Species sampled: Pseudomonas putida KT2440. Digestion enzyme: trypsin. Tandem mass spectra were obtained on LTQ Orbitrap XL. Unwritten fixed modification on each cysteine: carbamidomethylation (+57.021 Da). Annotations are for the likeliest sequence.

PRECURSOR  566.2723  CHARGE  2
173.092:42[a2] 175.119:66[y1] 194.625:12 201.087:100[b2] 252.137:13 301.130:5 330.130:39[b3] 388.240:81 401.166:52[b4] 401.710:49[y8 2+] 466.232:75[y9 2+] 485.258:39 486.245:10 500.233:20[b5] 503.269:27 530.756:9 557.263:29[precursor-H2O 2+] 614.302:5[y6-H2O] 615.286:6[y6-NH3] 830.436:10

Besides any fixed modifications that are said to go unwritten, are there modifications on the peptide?
The answer is no.

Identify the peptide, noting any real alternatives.
EAEAVTAGNNR [85%] or anything else [15%]